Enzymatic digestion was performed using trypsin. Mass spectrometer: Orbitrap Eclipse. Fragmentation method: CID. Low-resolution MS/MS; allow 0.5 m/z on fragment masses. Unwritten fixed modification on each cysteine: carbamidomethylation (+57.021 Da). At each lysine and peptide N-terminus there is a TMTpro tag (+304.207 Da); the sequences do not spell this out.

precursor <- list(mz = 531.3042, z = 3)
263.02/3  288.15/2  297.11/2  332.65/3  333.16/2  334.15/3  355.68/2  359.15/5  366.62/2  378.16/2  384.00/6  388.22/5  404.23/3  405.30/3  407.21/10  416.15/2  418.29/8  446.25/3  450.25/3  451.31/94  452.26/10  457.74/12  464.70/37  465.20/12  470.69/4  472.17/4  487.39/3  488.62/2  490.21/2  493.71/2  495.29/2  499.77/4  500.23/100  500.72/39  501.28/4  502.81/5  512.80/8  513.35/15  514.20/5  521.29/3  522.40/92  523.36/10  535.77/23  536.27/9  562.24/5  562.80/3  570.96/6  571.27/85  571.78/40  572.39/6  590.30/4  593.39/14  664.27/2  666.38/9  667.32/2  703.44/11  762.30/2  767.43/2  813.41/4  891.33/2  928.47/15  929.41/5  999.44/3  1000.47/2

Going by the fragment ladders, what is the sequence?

Neutral mass 1590.891 Da (precursor m/z 531.3042, 3+).

y series | from C-terminus | start H2O + H+ (19.018):
y1 451.31: +432.29 = K(+304.21)
y2 522.40: +71.09 = A
y3 593.39: +70.99 = A
Subtract the last y ion from the whole peptide (MH+): 998.51 = residues not identified by this step

b ladder from the N-terminus, baseline proton = 1.007:
b1 404.23: +403.22 = V with the terminal +304.21
b3 666.38: +262.15 = a gap that fits D + F, or D + M(+15.99), or M + M, or V + Y (order open)
b4 813.41: +147.03 = F
b5 928.47: +115.06 = D
b6 999.44: +70.97 = A
Gap between the last b ion and the whole peptide (MH+, less water): 574.45 = residues not identified by this step

Result: V[262.15 Da]FDAAAK, incomplete where a mass is shown.

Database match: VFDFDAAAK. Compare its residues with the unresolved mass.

262.15 Da is FD, whose residues add up to 262.095.
Its calculated mass is 1590.890 Da, and the precursor gives 1590.891.

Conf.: 99%
Peak annotations:
451.31: y1
522.40: y2
593.39: y3
332.65: y4²⁺
521.29: y7²⁺
404.23: b1
666.38: b3
813.41: b4
407.21: b4²⁺
928.47: b5
464.70: b5²⁺
999.44: b6
500.23: b6²⁺
535.77: b7²⁺
571.27: b8²⁺
452.26: y1 isotope
667.32: b3 isotope
929.41: b5 isotope
1000.47: b6 isotope